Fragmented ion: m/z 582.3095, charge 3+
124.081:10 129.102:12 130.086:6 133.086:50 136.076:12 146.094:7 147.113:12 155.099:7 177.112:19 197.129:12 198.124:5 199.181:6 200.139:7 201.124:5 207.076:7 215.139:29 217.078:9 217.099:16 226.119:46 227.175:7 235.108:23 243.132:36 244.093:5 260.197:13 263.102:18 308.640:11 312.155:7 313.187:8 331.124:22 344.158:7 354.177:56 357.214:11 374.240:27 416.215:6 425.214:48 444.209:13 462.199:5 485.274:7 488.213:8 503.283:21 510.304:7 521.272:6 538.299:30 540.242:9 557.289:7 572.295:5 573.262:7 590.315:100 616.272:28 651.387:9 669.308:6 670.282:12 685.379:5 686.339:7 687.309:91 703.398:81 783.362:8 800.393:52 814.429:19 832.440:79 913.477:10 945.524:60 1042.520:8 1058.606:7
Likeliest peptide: FDPQQAILEISENLK (almost certain)
Mass error: +1.3 ppm | Share of listed intensity explained: 80% | Bond coverage: 12 of 14 | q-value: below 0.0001 | Precursor neutral mass: 1743.907 Da
Fragment matches:
129.102	y1-H2O
130.086	y1-NH3
147.113	y1
198.124	PQ-CO internal
199.181	IL-CO internal
201.124	IS internal
215.139	LE-CO internal
226.119	PQ internal
227.175	IL internal
235.108	a2
243.132	LE internal
244.093	EN internal
260.197	y2
263.102	b2
313.187	QAI internal
331.124	SEN internal
354.177	PQQ internal
357.214	y3-NH3
374.240	y3
425.214	PQQA internal
444.209	ISEN internal
485.274	y4-H2O
488.213	b4
503.283	y4
538.299	PQQAI internal
590.315	y5
616.272	b5
670.282	b6-NH3
687.309	b6
703.398	y6
783.362	b7-NH3
800.393	b7
814.429	y7-H2O
832.440	y7
913.477	b8
945.524	y8
1042.520	b9
1058.606	y9

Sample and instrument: Species: Nematostella vectensis. Enzymatic digestion was performed using trypsin. The spectra come from Q Exactive, and fragmentation was by HCD.